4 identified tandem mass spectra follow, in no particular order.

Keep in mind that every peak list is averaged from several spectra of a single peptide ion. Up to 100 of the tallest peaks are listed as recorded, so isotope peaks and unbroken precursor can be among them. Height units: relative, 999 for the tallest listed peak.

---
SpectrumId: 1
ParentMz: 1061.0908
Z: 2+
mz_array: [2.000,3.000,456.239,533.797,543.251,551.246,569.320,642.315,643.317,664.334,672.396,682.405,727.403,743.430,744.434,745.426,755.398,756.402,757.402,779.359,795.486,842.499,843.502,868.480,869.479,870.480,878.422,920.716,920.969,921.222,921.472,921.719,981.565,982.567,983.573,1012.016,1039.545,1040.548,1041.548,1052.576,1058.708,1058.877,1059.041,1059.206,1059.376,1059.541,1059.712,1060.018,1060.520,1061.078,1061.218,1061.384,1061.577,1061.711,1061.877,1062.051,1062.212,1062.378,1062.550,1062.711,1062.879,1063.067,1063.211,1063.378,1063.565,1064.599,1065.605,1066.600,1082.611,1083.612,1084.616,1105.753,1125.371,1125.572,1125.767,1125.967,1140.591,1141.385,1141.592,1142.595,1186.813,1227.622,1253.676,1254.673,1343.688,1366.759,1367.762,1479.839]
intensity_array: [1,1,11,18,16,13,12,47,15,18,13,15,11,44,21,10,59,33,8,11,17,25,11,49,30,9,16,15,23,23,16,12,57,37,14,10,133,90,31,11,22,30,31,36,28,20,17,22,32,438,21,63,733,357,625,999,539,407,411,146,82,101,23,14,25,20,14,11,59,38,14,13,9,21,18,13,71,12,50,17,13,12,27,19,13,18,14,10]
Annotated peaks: 456.239 [int(PSTAV)], 543.251 [b5], 569.320 [int(PSTAVI)], 642.315 [b6], 643.317 [b6 isotope], 727.403 [a7], 755.398 [b7], 756.402 [b7 isotope], 757.402 [b7 2nd isotope], 868.480 [b8], 869.479 [b8 isotope], 870.480 [b8 2nd isotope], 981.565 [b9], 982.567 [b9 isotope], 983.573 [b9 2nd isotope], 1039.545 [y9], 1040.548 [y9 isotope], 1041.548 [y9 2nd isotope], 1061.078 [p(2+)], 1061.577 [p(2+) isotope], 1064.599 [b10-H2O], 1065.605 [b10-H2O isotope], 1066.600 [b10-H2O 2nd isotope], 1082.611 [b10], 1083.612 [b10 isotope], 1084.616 [b10 2nd isotope], 1140.591 [y10], 1141.592 [y10 isotope], 1142.595 [y10 2nd isotope], 1253.676 [y11], 1254.673 [y11 isotope], 1366.759 [y12], 1367.762 [y12 isotope], 1479.839 [y13]
Top candidate: WPSTAVILITPPPIYEPAR 85%
Monoisotopic mass: 2120.1670 Da; Cleavages seen: 6 of 18

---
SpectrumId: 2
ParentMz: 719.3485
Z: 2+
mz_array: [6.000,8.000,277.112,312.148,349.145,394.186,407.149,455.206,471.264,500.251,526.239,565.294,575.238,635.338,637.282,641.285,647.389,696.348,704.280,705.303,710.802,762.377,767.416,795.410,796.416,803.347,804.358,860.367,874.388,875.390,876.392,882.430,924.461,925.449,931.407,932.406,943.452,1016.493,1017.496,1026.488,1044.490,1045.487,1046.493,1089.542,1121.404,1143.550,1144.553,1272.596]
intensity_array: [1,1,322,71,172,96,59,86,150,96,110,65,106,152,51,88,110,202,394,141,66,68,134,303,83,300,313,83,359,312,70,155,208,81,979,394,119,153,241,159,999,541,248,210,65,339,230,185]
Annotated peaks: 277.112 [y2-H2O], 349.145 [b3], 394.186 [y3], 455.206 [int(PEEV)], 526.239 [int(PEEVA)], 575.238 [b5], 635.338 [y6], 704.280 [b6], 803.347 [b7], 874.388 [b8], 875.390 [b8 isotope], 876.392 [b8 2nd isotope], 931.407 [b9], 932.406 [b9 isotope], 1016.493 [a10], 1026.488 [b10-H2O], 1044.490 [b10], 1045.487 [b10 isotope], 1046.493 [b10 2nd isotope], 1089.542 [y10], 1143.550 [b11], 1144.553 [b11 isotope], 1272.596 [b12]
Top candidate: YGQPEEVAGLVEF 99%
Monoisotopic mass: 1436.6824 Da; Cleavages seen: 9 of 12

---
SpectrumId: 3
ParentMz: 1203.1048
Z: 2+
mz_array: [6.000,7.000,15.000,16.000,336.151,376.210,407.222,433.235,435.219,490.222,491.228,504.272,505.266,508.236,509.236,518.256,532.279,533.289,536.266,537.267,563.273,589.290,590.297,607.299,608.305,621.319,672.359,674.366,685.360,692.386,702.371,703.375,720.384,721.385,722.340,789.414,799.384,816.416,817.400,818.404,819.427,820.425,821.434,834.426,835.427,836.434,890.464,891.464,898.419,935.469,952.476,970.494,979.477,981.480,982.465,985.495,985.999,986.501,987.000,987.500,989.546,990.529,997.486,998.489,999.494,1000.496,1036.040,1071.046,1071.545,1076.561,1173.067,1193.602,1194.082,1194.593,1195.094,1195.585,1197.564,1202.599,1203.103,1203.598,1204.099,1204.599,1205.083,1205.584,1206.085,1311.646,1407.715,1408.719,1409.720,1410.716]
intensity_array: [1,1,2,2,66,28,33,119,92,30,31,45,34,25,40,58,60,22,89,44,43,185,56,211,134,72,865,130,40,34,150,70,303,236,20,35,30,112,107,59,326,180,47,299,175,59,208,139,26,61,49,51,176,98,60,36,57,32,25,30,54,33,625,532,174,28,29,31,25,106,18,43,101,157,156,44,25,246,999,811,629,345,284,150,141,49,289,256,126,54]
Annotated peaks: 336.151 [b3], 376.210 [y4], 407.222 [a4], 433.235 [y5], 435.219 [b4], 504.272 [y6], 518.256 [b5-H2O], 536.266 [b5], 537.267 [b5 isotope], 589.290 [b6-H2O], 590.297 [b6-H2O isotope], 607.299 [b6], 608.305 [b6 isotope], 672.359 [y8], 692.386 [a7], 702.371 [b7-H2O], 703.375 [b7-H2O isotope], 720.384 [b7], 721.385 [b7 isotope], 817.400 [b8-H2O], 818.404 [b8-H2O isotope], 819.427 [y9], 820.425 [y9 isotope], 821.434 [y9 2nd isotope], 890.464 [y10], 891.464 [y10 isotope], 935.469 [y19(2+)], 1071.046 [y22(2+)], 1071.545 [y22(2+) isotope], 1076.561 [y12], 1194.082 [p-H2O(2+)], 1194.593 [p-H2O(2+) isotope], 1195.094 [p-H2O(2+) 2nd isotope], 1195.585 [p-H2O(2+) 3rd isotope], 1203.103 [p(2+)], 1203.598 [p(2+) isotope], 1204.099 [p(2+) 2nd isotope], 1204.599 [p(2+) 3rd isotope], 1407.715 [y15], 1408.719 [y15 isotope], 1409.720 [y15 2nd isotope], 1410.716 [y15 3rd isotope]
Top candidate: TYAVTALN[Deamidated]YPSFSVAFPAAGGTAK 99%
Monoisotopic mass: 2404.1951 Da; Cleavages seen: 14 of 23

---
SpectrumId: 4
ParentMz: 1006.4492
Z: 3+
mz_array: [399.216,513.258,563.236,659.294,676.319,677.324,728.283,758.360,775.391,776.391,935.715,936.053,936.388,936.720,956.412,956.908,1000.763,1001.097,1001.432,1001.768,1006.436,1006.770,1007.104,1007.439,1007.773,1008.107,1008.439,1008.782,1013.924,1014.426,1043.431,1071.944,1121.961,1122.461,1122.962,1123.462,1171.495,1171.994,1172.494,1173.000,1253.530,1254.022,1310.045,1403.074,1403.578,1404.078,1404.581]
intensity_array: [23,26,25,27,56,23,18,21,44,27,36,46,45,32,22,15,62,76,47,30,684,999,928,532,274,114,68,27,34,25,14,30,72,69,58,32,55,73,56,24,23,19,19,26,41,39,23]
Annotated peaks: 399.216 [b4], 513.258 [b5], 659.294 [b6-NH3], 676.319 [b6], 677.324 [b6 isotope], 728.283 [y6], 758.360 [b7-NH3], 775.391 [b7], 776.391 [b7 isotope], 935.715 [y26(3+)], 936.053 [y26(3+) isotope], 936.388 [y26(3+) 2nd isotope], 936.720 [y26(3+) 3rd isotope], 956.412 [y18(2+)], 956.908 [y18(2+) isotope], 1000.763 [p-NH3(3+)], 1001.097 [p-NH3(3+) isotope], 1001.432 [p-NH3(3+) 2nd isotope], 1001.768 [p-NH3(3+) 3rd isotope], 1006.436 [p(3+)], 1006.770 [p(3+) isotope], 1007.104 [p(3+) 2nd isotope], 1007.439 [p(3+) 3rd isotope], 1013.924 [y19(2+)], 1014.426 [y19(2+) isotope], 1043.431 [y9], 1121.961 [y21(2+)], 1122.461 [y21(2+) isotope], 1122.962 [y21(2+) 2nd isotope], 1123.462 [y21(2+) 3rd isotope], 1171.495 [y22(2+)], 1171.994 [y22(2+) isotope], 1172.494 [y22(2+) 2nd isotope], 1173.000 [y22(2+) 3rd isotope], 1310.045 [y24(2+)], 1403.074 [y26(2+)], 1403.578 [y26(2+) isotope], 1404.078 [y26(2+) 2nd isotope], 1404.581 [y26(2+) 3rd isotope]
Top candidate: VIADNYVTDDSGTGVVHC[Carbamidomethyl]APAFGEDDHR 90%
Monoisotopic mass: 3016.3257 Da; Cleavages seen: 9 of 27

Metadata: Organism(s): Zea mays. These are CID spectra.